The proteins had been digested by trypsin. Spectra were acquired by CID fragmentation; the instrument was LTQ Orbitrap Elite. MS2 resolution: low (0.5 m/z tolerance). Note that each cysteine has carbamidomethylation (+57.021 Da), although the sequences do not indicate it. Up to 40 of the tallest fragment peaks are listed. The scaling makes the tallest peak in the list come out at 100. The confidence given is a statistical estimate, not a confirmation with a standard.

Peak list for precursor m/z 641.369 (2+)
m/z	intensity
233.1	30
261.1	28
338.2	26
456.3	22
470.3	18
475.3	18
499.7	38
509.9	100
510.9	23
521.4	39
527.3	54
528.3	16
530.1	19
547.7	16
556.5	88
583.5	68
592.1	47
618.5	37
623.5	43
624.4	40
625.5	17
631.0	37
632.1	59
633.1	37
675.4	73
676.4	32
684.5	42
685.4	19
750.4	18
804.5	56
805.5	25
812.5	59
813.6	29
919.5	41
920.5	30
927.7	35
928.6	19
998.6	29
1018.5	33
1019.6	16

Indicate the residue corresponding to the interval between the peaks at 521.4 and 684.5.
The separation is 163.1, consistent with tyrosine (Y) at residue mass 163.1.

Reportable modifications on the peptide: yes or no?
No modifications to list.

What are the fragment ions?
521.4 [y_4] | 684.5 [y_5 +Y] | 812.5 [y_6 +K] | 927.7 [y_7 +D] | 998.6 [y_8 +A] | 556.5 [y_9^2 +L] | 592.1 [y_10^2 +A] | 470.3 [b_5] | 632.1 [prec-18^2] | 685.4 [y_5 isotope] | 813.6 [y_6 isotope] | 928.6 [y_7 isotope]

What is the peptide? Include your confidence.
{"VALADKYFAKR": "99%"}